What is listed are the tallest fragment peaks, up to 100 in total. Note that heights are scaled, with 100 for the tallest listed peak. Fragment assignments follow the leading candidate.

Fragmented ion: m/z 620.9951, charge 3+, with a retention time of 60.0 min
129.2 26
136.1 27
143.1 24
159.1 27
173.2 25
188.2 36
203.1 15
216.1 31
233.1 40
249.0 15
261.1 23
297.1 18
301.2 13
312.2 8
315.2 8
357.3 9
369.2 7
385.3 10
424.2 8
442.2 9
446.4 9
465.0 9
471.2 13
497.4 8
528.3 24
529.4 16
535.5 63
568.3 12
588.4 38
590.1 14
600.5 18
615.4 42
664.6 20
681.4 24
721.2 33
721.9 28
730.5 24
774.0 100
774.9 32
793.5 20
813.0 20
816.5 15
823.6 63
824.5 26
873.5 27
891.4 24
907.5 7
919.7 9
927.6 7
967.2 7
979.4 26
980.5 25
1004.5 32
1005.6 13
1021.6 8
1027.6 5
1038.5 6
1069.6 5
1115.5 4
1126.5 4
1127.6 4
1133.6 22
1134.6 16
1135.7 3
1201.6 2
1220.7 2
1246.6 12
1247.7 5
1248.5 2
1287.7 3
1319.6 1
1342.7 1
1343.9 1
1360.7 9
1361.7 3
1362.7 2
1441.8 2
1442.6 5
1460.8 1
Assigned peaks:
590.1 → y4
891.4 → y7
446.4 → y7++
1004.5 → y8
1133.6 → y9
1246.6 → y10
1360.7 → y11
730.5 → y12++
774.0 → y13++
823.6 → y14++
216.1 → b2
315.2 → b3
873.5 → y7-H2O
1115.5 → y9-H2O
1441.8 → y12-H2O
297.1 → b3-H2O
188.2 → a2
159.1 → imm. W
1005.6 → y8 iso1
1134.6 → y9 iso1
1247.7 → y10 iso1
1361.7 → y11 iso1
Sequence: NTVSVNLELTAEEWKK, probability 0.99
Backbone bonds with an ion: 9 of 15
Residues the ladder does not order: N1-T2, T10-E12, E13-K16

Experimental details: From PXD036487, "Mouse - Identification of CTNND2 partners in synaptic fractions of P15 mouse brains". Organism(s): Mus musculus. Enzyme: trypsin. Instrument: Orbitrap Fusion; fragmentation: HCD. Fragment tolerance: 0.5 m/z.